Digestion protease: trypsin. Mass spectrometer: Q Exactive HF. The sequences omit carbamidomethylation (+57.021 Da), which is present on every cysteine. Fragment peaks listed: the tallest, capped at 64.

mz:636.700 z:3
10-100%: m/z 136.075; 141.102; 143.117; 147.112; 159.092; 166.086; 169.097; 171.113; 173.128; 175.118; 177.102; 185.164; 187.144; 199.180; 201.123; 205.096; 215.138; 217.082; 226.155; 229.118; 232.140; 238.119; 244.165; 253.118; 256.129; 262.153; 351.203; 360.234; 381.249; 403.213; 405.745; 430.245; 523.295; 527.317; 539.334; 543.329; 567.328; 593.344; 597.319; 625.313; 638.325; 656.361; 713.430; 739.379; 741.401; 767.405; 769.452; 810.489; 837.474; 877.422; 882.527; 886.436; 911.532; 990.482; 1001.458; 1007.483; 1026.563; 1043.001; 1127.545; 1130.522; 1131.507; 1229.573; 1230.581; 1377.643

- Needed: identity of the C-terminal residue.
  K, lysine.

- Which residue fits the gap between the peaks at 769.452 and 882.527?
  The residue matching the gap of 113.075 is leucine or isoleucine (L/I), residue mass 113.084.

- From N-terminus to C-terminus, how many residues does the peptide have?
  It contains 17 residues.

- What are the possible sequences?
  {"VGKELELLDTPGILWPK": "99%"}

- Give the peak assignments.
  147.112 = y1, 159.092 = imm(W), 226.155 = y2-H2O, 238.119 = internal-TPG-H2O, 244.165 = y2, 256.129 = internal-TPG, 381.249 = internal-PGIL, 405.745 = y7++, 430.245 = y3, 527.317 = b5, 543.329 = y4, 567.328 = internal-PGILW, 656.361 = b6, 713.430 = y6, 769.452 = b7, 810.489 = y7, 882.527 = b8, 911.532 = y8, 1026.563 = y9

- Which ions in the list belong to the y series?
  y1, y2, y3, y4, y6, y7, y8 and y9.

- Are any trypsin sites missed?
  1 in total, after K3.

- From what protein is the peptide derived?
  Ribosome biogenesis GTPase A (rbgA, A0ABM5LW78), residues 163 to 179.

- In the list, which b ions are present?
  b5, b6, b7 and b8.